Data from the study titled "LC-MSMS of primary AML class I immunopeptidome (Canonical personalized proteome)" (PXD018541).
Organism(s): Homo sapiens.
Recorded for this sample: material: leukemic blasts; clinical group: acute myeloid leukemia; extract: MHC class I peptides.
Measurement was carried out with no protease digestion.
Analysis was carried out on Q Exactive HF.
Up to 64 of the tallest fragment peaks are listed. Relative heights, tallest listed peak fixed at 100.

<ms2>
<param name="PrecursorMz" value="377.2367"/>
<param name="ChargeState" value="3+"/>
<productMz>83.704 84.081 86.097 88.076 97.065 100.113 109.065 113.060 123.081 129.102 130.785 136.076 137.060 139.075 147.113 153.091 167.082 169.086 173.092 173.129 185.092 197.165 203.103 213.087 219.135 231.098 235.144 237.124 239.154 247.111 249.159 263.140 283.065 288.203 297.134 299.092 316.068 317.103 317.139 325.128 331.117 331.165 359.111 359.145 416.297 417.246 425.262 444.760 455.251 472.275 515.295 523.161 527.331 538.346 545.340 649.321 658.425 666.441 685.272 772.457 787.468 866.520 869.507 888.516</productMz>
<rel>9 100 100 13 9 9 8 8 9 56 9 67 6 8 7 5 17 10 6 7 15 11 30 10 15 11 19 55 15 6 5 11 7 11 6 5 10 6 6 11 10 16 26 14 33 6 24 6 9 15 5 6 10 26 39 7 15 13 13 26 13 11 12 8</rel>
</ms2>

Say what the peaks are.
84.081 [imm K-NH3], 86.097 [imm L/I], 129.102 [y(1)-H2O], 147.113 [y(1)], 416.297 [y(3)], 444.760 [y(7)²⁺], 455.251 [b(4)-NH3], 472.275 [b(4)], 527.331 [y(4)-H2O], 545.340 [y(4)], 658.425 [y(5)], 787.468 [y(6)], 888.516 [y(7)]

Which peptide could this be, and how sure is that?
KITEIELRK (confident)

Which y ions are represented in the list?
y1, y3, y4, y5, y6 and y7.

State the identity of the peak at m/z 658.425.
m/z 658.425: y(5), the last 5 residues (IELRK), charge 1+.

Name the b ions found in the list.
b4.